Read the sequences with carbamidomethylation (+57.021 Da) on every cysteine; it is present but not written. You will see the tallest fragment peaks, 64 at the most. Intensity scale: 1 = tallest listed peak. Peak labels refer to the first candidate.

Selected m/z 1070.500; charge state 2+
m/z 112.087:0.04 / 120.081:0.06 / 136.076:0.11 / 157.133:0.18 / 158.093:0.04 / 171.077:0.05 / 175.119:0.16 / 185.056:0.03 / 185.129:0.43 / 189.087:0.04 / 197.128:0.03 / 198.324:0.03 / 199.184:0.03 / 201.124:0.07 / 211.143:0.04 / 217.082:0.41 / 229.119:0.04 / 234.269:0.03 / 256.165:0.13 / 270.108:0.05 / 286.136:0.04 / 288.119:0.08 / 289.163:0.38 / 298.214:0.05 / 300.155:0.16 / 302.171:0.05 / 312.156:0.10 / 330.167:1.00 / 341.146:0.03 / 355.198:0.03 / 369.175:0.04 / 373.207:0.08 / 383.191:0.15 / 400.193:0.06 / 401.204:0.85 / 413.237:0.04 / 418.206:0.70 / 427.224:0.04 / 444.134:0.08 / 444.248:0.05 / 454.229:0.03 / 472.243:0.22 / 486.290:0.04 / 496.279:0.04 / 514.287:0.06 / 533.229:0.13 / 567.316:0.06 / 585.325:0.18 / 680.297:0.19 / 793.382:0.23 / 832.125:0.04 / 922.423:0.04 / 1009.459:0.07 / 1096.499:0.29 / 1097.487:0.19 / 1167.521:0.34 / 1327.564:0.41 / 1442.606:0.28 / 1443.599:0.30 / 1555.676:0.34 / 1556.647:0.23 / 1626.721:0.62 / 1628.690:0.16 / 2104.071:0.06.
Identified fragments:
175.119: y1 +R
289.163: y3 +GG
418.206: y4 +E
533.229: y5 +D
680.297: y6 +F
793.382: y7 +L
922.423: y8 +E
1009.459: y9 +S
1096.499: y10 +S
1167.521: y11 +A
1327.564: y12 +C
1442.606: y13 +D
1555.676: y14 +L
1626.721: y15 +A
217.082: b2 +TD
330.167: b3 +I
401.204: b4 +A
514.287: b5 +I
585.325: b6 +A
158.093: y1-NH3
400.193: y4-H2O
312.156: b3-H2O
383.191: b4-H2O
496.279: b5-H2O
567.316: b6-H2O
189.087: a2
302.171: a3
373.207: a4
486.290: a5
157.133: int. IA-CO
185.129: int. IA
201.124: int. DI-CO
229.119: int. DI
256.165: int. AIA
298.214: int. IAI
300.155: int. DIA
413.237: int. DIAI
112.087: imm(R-NH3)
120.081: imm(F)
1443.599: y13 iso1
Suggested sequence: TDIAIALDCASSELFDEGGR [secure, 99%]
Modified residues: only the fixed ones
Formula: C89H142N24O35S
Monoisotopic mass: 2138.9790 Da
Backbone bonds with an ion: 17 of 19
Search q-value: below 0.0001
Observed mass: 2138.985 Da
Order not shown by the fragments: T1-D2

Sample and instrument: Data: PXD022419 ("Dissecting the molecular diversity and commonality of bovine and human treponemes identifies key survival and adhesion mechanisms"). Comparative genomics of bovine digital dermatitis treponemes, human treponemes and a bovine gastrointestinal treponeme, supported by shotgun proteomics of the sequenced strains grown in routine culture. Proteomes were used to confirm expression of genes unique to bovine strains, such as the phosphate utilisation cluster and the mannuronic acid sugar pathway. Sample details: material: cell pellet. Protein cleavage by trypsin. Data were collected on Q Exactive.